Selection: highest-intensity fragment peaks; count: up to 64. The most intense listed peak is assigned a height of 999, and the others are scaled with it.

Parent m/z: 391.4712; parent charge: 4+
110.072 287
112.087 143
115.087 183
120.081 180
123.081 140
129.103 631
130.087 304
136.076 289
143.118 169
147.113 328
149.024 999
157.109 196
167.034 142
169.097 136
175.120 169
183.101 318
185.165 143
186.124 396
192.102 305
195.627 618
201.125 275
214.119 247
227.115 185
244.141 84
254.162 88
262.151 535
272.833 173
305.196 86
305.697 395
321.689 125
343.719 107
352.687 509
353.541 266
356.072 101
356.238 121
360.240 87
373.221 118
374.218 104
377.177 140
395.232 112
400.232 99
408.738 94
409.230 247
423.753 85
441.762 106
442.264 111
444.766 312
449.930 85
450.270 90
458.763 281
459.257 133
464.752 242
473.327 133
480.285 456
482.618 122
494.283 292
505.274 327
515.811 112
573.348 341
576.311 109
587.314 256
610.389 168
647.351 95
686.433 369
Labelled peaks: 147.113: y(1) | 195.627: y(3)^2 | 505.274: y(4) | 169.097: y(4)^3 | 576.311: y(5) | 647.351: y(6) | 254.162: b(2) | 352.687: b(5)^2 | 409.230: b(6)^2 | 458.763: b(7)^2 | 494.283: b(8)^2 | 353.541: b(9)^3 | 587.314: b(10)^2 | 129.103: y(1)-H2O | 130.087: y(1)-NH3 | 373.221: y(3)-NH3 | 112.087: imm(R-NH3) | 136.076: imm(Y)
Matches:
1. RPMYRLVAADSRK (confidence 0.99)
Calculated monoisotopic mass: 1561.8511 Da | Precursor mass error: +2.9 ppm | Backbone bonds with an ion: 8 of 12 | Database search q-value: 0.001 | Protein match: Small ribosomal subunit protein bS16 (rpsP, A0A0K2GGK0) | Protein's organism: Nitrospira moscoviensis | Measured neutral mass: 1561.856 Da

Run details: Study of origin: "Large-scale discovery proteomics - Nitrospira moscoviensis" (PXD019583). Organism of origin: Nitrospira moscoviensis. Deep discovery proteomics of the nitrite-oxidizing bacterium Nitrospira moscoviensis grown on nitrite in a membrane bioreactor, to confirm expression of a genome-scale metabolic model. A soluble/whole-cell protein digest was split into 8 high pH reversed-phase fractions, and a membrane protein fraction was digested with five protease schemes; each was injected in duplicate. Digestion protease: trypsin. Run on Q Exactive.